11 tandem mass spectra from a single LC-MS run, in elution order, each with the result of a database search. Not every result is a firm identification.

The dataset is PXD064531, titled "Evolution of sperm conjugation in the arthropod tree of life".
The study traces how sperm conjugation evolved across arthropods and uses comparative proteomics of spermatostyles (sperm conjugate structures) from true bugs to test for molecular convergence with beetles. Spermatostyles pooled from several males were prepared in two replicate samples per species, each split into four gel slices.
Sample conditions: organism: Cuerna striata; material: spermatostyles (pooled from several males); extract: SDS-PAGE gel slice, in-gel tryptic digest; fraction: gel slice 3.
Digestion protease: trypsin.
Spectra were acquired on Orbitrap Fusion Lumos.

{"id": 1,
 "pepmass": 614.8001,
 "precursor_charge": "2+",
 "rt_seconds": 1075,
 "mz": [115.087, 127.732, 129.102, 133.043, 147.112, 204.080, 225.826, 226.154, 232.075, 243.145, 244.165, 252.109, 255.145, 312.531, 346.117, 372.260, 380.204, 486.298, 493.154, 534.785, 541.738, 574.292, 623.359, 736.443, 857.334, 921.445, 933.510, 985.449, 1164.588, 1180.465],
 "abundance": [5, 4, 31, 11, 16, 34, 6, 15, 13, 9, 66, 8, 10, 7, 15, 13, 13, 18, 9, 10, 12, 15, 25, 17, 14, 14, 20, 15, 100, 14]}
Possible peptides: {"C(cam)ANM(ox)LHNKPK": "confident, 99%"}
Peak identities: 244.165: y(2), 204.080: a(2), 129.102: y(1)-H2O, 623.359: y(5), 486.298: y(4), 736.443: y(6), 147.112: y(1), 226.154: y(2)-H2O, 985.449: b(8), 346.117: b(3), 857.334: b(7), 380.204: internal HNK, 232.075: b(2), 372.260: y(3), 541.738: b(9)++, 133.043: a(1), 534.785: y(9)++, 493.154: b(4), 243.145: internal NK, 252.109: internal HN

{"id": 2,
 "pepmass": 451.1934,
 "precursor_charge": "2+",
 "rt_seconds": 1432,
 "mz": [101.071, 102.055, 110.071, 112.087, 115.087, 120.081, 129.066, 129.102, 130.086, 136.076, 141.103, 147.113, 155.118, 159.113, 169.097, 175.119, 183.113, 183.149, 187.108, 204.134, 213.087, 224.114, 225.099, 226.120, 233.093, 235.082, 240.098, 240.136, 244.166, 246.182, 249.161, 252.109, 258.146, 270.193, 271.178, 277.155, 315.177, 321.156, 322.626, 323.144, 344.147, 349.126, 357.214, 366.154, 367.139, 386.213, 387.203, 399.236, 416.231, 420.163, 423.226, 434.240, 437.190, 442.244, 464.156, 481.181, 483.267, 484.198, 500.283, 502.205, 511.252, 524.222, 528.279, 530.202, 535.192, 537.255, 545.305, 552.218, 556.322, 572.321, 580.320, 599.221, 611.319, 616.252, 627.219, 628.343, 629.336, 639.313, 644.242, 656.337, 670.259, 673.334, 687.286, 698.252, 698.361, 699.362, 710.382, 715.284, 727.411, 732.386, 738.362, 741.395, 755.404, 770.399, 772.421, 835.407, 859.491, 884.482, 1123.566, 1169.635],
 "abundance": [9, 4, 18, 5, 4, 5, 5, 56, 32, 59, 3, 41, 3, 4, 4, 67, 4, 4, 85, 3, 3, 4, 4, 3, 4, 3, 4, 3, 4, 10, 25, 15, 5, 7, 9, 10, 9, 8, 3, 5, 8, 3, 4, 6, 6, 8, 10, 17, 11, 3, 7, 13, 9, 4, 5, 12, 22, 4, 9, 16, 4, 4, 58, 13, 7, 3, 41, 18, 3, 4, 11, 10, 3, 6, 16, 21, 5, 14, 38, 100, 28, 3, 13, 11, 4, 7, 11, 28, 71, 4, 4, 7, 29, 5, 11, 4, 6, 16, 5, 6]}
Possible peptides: unassigned

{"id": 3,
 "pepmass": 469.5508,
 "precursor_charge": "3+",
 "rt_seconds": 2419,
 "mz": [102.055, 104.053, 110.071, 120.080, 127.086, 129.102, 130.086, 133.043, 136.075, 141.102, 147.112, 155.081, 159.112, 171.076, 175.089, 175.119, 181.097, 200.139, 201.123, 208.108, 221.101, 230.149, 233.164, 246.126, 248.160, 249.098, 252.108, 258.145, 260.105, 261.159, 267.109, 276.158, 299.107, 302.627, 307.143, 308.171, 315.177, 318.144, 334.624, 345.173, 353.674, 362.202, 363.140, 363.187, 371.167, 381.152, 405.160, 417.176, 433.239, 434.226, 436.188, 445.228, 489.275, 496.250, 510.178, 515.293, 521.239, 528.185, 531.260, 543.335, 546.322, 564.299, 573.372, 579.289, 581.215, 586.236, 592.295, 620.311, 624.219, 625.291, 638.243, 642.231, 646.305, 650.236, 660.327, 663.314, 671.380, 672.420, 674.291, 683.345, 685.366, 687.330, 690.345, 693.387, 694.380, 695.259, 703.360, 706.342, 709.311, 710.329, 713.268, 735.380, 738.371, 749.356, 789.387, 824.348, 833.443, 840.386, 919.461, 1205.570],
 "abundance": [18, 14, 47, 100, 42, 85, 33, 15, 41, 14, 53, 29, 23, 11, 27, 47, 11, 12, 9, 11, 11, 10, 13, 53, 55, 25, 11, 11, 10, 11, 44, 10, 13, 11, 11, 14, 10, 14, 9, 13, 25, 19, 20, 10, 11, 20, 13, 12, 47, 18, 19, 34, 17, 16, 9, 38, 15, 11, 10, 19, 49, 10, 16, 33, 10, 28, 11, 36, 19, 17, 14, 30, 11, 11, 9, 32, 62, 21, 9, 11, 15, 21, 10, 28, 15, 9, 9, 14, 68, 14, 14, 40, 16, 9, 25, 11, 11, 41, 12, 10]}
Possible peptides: {"EHNM(ox)NAFLAN(deam)TK": "unlikely, 30%"}
Peak identities: 120.080: imm F, 129.102: y(1)-H2O, 248.160: y(2), 147.112: y(1), 110.071: imm H, 267.109: b(2), 130.086: y(1)-NH3, 642.231: b(5), 249.098: b(2)-H2O, 363.140: b(3)-H2O, 381.152: b(3), 624.219: b(5)-H2O, 434.226: y(4), 102.055: a(1), 694.380: y(6), 104.053: imm M, 713.268: b(6), 345.173: y(3)-H2O, 528.185: b(4), 230.149: y(2)-H2O, 363.187: y(3), 510.178: b(4)-H2O, 695.259: b(6)-H2O

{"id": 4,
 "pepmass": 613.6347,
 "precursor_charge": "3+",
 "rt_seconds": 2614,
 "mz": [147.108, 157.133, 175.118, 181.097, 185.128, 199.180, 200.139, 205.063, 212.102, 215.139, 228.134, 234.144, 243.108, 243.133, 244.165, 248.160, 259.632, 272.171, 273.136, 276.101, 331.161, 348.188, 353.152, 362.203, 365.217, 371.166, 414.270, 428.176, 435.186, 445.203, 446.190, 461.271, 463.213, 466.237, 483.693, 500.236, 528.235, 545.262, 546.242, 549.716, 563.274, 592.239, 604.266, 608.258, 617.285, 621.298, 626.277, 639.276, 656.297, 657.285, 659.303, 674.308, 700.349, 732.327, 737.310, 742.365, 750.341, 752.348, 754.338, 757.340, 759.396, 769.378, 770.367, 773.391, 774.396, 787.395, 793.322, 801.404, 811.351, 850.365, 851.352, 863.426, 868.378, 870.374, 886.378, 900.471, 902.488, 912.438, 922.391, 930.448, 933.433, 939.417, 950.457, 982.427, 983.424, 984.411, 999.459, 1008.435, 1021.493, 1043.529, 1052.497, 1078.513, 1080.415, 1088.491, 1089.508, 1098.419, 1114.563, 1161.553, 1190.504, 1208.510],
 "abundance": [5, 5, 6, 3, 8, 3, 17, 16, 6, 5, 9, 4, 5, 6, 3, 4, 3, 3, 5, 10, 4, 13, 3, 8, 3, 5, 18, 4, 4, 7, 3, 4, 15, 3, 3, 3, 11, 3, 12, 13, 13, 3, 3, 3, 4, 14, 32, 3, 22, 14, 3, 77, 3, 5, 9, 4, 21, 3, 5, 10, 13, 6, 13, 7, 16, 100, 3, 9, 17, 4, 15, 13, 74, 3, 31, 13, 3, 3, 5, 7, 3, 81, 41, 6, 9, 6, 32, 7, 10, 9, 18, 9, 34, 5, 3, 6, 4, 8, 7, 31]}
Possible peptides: {"KN(deam)SNTQIIAGGQYDNSK": "possible, 60%", "KNSN(deam)TQIIAGGQYDNSK": "unlikely, 35%"}
These differ only in where the modification sits.
Peak identities, taking the likeliest candidate: 787.395: b(7), 939.417: y(9), 674.308: b(6), 868.378: y(8), 626.277: y(5), 656.297: b(6)-H2O, 1052.497: y(10), 811.351: y(7), 463.213: y(4), 851.352: y(8)-NH3, 657.285: b(6)-NH3, 348.188: y(3), 900.471: b(8), 759.396: a(7), 770.367: b(7)-NH3, 528.235: b(5)-H2O, 737.310: y(6)-NH3, 185.128: internal IA, 445.203: b(4), 769.378: b(7)-H2O, 157.133: internal IA-CO, 754.338: y(6), 922.391: y(9)-NH3, 243.108: internal GGQ, 331.161: b(3), 234.144: y(2), 850.365: y(8)-H2O, 428.176: b(4)-NH3, 446.190: y(4)-NH3, 608.258: y(5)-H2O

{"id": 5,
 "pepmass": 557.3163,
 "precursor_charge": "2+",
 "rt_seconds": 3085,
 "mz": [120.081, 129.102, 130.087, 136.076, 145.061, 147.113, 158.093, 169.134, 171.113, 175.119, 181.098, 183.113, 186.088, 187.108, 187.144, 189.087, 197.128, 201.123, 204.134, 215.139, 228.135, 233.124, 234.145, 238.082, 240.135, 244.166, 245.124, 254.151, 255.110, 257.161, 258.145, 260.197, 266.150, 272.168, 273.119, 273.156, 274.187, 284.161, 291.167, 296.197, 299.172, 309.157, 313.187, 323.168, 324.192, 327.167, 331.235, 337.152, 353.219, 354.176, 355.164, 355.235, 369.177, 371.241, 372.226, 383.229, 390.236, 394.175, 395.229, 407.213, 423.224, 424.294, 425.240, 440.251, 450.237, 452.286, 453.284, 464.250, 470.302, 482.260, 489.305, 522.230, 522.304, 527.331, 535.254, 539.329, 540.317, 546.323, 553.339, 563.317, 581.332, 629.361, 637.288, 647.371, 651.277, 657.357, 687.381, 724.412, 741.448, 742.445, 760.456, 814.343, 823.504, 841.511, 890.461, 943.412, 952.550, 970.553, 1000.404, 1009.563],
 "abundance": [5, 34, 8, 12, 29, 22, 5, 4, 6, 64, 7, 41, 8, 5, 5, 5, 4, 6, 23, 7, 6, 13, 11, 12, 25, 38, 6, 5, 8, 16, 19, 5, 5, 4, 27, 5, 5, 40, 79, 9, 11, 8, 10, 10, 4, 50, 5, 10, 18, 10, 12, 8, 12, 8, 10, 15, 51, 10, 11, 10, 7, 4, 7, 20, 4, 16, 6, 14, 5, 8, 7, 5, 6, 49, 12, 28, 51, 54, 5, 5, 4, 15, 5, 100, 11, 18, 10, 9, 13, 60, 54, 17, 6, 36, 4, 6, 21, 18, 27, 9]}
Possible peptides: unknown

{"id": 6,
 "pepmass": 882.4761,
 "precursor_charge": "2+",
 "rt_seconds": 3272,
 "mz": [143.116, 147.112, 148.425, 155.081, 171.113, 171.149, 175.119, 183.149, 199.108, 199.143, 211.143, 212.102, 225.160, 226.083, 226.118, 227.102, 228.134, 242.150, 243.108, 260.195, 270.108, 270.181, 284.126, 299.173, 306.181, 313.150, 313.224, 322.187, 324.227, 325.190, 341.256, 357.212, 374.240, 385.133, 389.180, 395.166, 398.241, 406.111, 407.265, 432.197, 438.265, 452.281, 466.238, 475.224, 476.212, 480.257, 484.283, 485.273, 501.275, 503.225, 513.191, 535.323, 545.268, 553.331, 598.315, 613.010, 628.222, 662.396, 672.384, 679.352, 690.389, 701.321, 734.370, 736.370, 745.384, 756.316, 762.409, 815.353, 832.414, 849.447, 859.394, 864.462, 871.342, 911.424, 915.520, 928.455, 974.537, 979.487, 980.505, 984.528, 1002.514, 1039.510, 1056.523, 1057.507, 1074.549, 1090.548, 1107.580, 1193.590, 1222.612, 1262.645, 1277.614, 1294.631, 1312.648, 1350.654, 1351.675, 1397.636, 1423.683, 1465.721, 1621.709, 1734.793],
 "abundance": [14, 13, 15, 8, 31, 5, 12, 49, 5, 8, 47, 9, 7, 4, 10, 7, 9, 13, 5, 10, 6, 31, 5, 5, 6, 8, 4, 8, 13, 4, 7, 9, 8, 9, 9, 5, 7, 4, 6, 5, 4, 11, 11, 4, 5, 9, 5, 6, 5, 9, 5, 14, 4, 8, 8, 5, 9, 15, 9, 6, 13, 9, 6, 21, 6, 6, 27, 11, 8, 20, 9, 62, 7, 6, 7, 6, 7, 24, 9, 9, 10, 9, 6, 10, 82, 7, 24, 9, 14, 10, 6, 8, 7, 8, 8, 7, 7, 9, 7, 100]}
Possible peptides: {"PIIQTHPQSPYQNLK": "confident, 99%"}
Peak identities: 1074.549: y(9), 183.149: a(2), 211.143: b(2), 762.409: y(6), 849.447: y(7), 662.396: a(6), 535.323: b(5)-H2O, 690.389: b(6), 324.227: b(3), 147.112: y(1), 452.281: b(4), 1262.645: b(11), 260.195: y(2), 1193.590: y(10)-H2O, 701.321: internal PQSPYQ, 389.180: internal PYQ, 357.212: y(3)-NH3, 480.257: internal IQTH, 503.225: internal PYQN, 984.528: b(9)-H2O, 672.384: b(6)-H2O, 1294.631: y(11)-H2O, 313.150: internal PQS, 832.414: y(7)-NH3, 374.240: y(3), 553.331: b(5), 1423.683: y(12)-NH3, 1312.648: y(11), 485.273: y(4)-NH3, 745.384: y(6)-NH3, 476.212: internal QSPY, 484.283: y(4)-H2O

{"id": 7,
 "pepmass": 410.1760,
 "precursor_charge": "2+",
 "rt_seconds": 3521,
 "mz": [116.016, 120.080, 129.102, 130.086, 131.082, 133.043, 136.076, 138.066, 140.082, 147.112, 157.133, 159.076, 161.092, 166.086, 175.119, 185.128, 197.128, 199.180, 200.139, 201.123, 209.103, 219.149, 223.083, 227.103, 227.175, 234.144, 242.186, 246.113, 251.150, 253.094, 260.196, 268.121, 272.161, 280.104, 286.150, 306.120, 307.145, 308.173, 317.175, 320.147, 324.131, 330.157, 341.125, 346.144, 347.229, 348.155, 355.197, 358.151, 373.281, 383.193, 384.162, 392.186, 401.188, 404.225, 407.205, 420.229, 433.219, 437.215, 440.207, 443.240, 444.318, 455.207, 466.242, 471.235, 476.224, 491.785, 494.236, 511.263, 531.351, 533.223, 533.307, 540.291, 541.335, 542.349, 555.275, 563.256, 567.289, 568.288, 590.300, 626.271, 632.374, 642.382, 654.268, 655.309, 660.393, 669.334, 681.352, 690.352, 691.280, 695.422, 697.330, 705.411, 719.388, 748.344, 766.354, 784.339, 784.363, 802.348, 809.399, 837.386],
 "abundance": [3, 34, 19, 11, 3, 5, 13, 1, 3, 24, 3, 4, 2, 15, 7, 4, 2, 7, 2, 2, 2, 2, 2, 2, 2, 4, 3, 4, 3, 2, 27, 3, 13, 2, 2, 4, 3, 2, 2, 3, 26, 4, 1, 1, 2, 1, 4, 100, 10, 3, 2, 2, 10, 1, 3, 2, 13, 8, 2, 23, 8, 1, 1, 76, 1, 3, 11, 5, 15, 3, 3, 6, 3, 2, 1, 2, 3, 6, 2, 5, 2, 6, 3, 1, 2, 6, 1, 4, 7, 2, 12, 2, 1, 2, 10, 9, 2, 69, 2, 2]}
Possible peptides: {"DAHIGC(cam)F": "possible, 45%"}
Peak identities: 120.080: imm F, 324.131: b(3), 166.086: y(1), 494.236: b(5), 437.215: b(4), 133.043: imm C(cam), 626.271: a(6), 306.120: b(3)-H2O, 159.076: a(2), 654.268: b(6), 476.224: b(5)-H2O, 466.242: a(5)

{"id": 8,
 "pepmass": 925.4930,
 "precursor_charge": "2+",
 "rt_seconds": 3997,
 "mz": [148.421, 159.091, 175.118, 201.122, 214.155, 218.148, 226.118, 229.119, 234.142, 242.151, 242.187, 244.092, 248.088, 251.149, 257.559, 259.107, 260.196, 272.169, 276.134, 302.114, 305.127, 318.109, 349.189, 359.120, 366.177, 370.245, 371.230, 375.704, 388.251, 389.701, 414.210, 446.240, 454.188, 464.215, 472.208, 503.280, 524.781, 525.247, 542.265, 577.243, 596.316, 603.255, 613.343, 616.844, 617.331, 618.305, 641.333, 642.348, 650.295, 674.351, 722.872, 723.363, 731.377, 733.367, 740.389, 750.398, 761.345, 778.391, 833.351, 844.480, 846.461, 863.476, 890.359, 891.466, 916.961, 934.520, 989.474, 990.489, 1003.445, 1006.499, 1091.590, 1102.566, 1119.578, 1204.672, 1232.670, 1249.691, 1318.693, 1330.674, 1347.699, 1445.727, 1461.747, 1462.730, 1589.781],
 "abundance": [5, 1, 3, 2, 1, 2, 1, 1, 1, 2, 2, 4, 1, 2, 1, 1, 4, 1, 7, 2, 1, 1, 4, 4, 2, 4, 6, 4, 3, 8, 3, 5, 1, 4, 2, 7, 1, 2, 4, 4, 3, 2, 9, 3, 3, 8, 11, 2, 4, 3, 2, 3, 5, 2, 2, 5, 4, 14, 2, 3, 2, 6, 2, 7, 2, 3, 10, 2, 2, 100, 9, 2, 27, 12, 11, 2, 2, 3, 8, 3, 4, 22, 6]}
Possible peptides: {"RQEQVHIDLLN(deam)DQLK": "confident, 99%"}
Peak identities: 1006.499: b(8), 1119.578: b(9), 1462.730: b(12), 778.391: b(6), 1204.672: a(10), 641.333: b(5), 1232.670: b(10), 989.474: b(8)-NH3, 613.343: a(5), 1091.590: a(9), 618.305: y(5), 1347.699: b(11), 891.466: b(7), 503.280: y(4), 371.230: y(3)-NH3, 863.476: a(7), 731.377: y(6), 750.398: a(6), 446.240: b(7)++, 542.265: b(4), 260.196: y(2), 370.245: y(3)-H2O, 244.092: internal DQ, 359.120: internal N(deam)DQ, 674.351: b(11)++, 844.480: y(7), 723.363: b(12)-NH3++, 616.844: b(10)++, 414.210: b(3), 388.251: y(3), 596.316: y(10)-H2O++, 1330.674: b(11)-NH3, 366.177: internal HID, 916.961: prec-NH3++, 1102.566: b(9)-NH3, 242.187: y(2)-H2O, 242.151: internal QL, 525.247: b(4)-NH3, 201.122: internal ID-CO, 251.149: internal HI, 229.119: internal ID, 214.155: internal QL-CO

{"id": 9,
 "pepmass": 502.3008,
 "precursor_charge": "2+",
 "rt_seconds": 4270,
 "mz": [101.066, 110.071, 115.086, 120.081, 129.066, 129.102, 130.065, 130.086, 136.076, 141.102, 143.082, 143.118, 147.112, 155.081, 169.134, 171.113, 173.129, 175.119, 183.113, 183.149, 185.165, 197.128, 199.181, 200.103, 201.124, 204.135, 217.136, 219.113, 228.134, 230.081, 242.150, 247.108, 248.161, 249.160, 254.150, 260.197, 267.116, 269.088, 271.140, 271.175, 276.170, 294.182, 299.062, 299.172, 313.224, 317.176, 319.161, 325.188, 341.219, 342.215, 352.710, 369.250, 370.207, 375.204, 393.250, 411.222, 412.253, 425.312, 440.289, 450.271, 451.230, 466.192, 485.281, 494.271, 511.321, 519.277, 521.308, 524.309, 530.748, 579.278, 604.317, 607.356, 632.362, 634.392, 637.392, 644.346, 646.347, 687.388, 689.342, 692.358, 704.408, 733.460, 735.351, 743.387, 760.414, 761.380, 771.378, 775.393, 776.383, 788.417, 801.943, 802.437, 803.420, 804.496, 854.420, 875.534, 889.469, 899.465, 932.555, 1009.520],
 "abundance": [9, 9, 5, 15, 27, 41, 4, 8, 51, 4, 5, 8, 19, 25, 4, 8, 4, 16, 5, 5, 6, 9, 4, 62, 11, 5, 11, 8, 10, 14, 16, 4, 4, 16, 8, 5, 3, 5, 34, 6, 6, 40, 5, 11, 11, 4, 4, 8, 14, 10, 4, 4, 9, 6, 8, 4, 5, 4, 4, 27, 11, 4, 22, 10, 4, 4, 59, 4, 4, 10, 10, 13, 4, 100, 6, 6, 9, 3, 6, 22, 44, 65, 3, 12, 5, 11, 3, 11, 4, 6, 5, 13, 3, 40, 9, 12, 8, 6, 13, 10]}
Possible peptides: {"AGAAVIAGVFK": "confident, 99%"}
Peak identities: 634.392: y(6), 733.460: y(7), 200.103: b(3), 521.308: y(5), 129.102: y(1)-H2O, 294.182: y(2), 804.496: y(8), 271.140: b(4), 129.066: b(2), 450.271: y(4), 147.112: y(1), 242.150: internal AAV, 120.081: imm F, 341.219: internal VIAG, 932.555: y(10), 875.534: y(9), 299.172: internal GAAV, 342.215: a(5), 228.134: internal AGV, 370.207: b(5), 130.086: y(1)-NH3, 171.113: internal AV, 393.250: y(3), 143.118: internal AV-CO, 276.170: y(2)-H2O, 375.204: internal AGVF, 143.082: internal AA, 115.086: internal AA-CO

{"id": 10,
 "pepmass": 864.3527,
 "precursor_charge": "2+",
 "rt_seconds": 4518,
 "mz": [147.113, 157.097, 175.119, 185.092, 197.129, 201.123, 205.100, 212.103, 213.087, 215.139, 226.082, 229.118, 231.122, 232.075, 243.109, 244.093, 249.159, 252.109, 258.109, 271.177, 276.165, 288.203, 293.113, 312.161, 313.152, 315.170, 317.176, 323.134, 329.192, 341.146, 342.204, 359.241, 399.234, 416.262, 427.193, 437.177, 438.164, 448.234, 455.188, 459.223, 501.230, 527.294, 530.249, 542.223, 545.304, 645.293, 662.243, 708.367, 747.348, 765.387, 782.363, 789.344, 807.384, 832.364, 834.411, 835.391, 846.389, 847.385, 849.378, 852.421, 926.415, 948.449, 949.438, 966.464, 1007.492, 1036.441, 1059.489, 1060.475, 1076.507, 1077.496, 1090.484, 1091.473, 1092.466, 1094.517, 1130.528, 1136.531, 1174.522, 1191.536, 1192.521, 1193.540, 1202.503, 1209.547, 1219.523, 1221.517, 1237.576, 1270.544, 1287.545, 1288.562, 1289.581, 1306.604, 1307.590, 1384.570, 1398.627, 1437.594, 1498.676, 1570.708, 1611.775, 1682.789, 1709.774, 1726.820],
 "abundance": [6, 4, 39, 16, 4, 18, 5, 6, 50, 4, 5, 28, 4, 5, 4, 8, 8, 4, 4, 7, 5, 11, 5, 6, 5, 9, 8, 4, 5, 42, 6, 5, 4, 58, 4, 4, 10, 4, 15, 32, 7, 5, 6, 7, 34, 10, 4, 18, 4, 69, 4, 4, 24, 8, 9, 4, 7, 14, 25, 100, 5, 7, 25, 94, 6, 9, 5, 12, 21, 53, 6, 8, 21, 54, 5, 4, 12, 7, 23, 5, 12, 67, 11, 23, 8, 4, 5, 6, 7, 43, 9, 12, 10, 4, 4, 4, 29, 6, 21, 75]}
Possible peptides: no confident match

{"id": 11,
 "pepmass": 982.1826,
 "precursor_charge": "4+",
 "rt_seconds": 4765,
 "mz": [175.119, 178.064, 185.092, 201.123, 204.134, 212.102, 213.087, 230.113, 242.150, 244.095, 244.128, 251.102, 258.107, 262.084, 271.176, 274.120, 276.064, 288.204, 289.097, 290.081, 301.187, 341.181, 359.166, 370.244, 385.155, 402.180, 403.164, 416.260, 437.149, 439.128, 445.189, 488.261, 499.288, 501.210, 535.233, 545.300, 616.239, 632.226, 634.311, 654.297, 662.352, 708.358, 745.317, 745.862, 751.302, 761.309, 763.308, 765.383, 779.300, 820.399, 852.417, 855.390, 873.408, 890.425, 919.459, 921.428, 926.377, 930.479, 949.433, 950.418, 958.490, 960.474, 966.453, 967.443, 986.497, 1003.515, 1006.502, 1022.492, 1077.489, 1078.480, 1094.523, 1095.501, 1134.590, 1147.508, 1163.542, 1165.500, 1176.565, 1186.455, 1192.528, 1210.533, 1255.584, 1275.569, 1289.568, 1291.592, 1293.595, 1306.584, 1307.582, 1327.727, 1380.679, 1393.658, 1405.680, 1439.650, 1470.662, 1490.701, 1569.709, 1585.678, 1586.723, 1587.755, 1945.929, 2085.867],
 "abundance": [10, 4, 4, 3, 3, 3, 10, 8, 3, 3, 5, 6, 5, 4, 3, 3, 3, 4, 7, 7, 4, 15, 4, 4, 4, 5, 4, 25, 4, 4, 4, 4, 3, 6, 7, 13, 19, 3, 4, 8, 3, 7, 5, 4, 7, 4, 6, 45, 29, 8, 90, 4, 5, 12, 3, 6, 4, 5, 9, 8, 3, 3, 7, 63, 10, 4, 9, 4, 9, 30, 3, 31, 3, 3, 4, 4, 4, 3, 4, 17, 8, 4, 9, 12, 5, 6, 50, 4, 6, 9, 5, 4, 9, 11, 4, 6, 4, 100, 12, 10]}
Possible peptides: {"LKQEYNNLC(cam)QLC(cam)EFPDKC(cam)DYPDQN(deam)SGYEGALR": "confident, 98%"}
Peak identities: 852.417: y(8), 967.443: y(9), 1307.582: y(12), 765.383: y(7), 1095.501: y(10), 1078.480: y(10)-NH3, 779.300: internal PDKC(cam)DY, 416.260: y(4), 616.239: internal PDKC(cam)D, 1210.533: y(11), 341.181: internal PDK, 545.300: y(5), 890.425: b(7), 1291.592: b(10), 213.087: internal PD, 2085.867: y(18), 175.119: y(1), 986.497: b(8)-NH3, 949.433: y(9)-H2O, 1289.568: y(12)-H2O, 1470.662: y(13), 1077.489: y(10)-H2O, 950.418: y(9)-NH3, 230.113: internal QE-CO, 654.297: y(12)++, 708.358: y(6), 289.097: internal C(cam)Q, 290.081: internal C(cam)E, 1585.678: y(14), 501.210: internal PDKC(cam), 402.180: internal LC(cam)Q, 873.408: b(7)-NH3, 258.107: internal QE, 244.128: internal DK, 1192.528: y(11)-H2O, 439.128: internal C(cam)DY, 370.244: b(3), 185.092: internal PD-CO, 262.084: internal C(cam)E-CO, 1163.542: b(9), 437.149: internal C(cam)EF, 403.164: internal LC(cam)E, 385.155: internal LC(cam)E-H2O, 1003.515: b(8), 288.204: y(2), 274.120: internal LC(cam), 662.352: b(5), 271.176: y(2)-NH3, 499.288: b(4), 242.150: internal QL, 276.064: internal C(cam)D